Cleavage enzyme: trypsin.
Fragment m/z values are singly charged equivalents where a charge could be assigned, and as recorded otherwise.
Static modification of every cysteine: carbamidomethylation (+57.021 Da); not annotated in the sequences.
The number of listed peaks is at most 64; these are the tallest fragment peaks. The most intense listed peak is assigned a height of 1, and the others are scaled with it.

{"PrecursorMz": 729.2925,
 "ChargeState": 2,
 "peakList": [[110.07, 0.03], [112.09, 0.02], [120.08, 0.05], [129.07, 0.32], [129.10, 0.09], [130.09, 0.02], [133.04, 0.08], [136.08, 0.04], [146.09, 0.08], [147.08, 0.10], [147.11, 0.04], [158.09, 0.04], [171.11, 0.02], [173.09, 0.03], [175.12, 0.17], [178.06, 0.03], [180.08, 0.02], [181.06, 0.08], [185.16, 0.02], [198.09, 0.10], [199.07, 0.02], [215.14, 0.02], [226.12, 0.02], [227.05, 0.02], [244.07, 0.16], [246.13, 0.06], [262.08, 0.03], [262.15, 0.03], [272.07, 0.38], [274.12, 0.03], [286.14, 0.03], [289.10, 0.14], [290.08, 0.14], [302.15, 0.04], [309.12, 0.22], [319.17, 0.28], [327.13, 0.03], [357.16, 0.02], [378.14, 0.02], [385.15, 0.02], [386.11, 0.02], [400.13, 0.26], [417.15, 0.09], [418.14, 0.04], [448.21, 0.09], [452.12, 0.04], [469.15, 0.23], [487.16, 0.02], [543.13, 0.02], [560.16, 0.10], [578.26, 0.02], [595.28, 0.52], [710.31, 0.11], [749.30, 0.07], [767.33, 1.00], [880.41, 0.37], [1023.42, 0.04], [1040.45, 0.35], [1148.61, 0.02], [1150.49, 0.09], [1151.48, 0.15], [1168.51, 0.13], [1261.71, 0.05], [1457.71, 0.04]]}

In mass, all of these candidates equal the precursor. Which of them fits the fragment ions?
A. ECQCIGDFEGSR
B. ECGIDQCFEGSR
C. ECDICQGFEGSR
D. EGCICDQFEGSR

The answer is A.

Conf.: near certain, 99%
Assignments: 112.09 = imm. R-NH3, 120.08 = imm. F, 133.04 = imm. C(cam), 158.09 = y1-NH3+, 171.11 = int(IG), 175.12 = y1+, 246.13 = int(CI-CO), 262.08 = a2+, 262.15 = y2+, 272.07 = b2-H2O+, 274.12 = int(CI), 286.14 = int(IGD), 289.10 = int(CQ), 290.08 = b2+, 302.15 = y3-NH3+, 319.17 = y3+, 400.13 = b3-H2O+, 418.14 = b3+, 448.21 = y4+, 560.16 = b4-H2O+, 578.26 = y5-NH3+, 595.28 = y5+, 710.31 = y6+, 767.33 = y7+, 880.41 = y8+, 1023.42 = y9-NH3+, 1040.45 = y9+, 1150.49 = y10-H2O+, 1151.48 = y10-NH3+, 1168.51 = y10+